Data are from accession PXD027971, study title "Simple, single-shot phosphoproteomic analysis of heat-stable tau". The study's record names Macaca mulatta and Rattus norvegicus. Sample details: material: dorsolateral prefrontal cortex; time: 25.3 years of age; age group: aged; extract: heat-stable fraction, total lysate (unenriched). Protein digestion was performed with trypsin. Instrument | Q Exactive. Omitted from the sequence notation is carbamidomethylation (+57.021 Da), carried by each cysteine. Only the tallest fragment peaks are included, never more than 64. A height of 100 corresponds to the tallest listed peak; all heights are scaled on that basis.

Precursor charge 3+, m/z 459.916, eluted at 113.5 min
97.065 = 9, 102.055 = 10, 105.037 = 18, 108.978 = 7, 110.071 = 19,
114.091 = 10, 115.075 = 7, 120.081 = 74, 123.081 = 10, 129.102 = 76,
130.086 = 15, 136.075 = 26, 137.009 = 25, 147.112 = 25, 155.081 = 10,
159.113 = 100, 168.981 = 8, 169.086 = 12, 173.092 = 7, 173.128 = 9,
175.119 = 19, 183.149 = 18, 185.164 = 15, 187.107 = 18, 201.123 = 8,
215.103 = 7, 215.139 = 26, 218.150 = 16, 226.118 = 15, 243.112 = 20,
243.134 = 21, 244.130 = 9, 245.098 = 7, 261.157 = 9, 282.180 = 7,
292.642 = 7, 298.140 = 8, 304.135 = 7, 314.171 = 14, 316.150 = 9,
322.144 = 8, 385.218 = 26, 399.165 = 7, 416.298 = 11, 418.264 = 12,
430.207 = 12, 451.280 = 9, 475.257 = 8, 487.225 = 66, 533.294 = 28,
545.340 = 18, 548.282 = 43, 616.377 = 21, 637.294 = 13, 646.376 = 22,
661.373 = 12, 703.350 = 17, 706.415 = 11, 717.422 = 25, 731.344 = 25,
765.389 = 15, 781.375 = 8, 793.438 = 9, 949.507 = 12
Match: SVIEALKDNFNK
Match confidence: 99%
Modified residues: none | Elemental formula: C61H100N16O20 | Cleavages seen: 6 of 11 | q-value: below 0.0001 | Observed mass: 1376.726 Da | Residues whose order the peaks leave open: S1-V2, I3-E4, A5-L6, D8-F10
Matched peaks: 147.112 (y1), 261.157 (y2), 637.294 (y5), 765.389 (y6), 949.507 (y8), 475.257 (y8²⁺), 187.107 (b2), 129.102 (y1-H2O), 130.086 (y1-NH3), 244.130 (y2-NH3), 282.180 (b3-H2O), 159.113 (a2), 314.171 (int IEA), 102.055 (immonium E), 120.081 (immonium F)
Further peaks fit a co-eluting peptide: TRGDGPFLDSLAK (3+), giving 218.150 (y2), 418.264 (y4), 430.207 (b4), 487.225 (b5), 533.294 (y5), 646.376 (y6), 731.344 (b7), 793.438 (y7)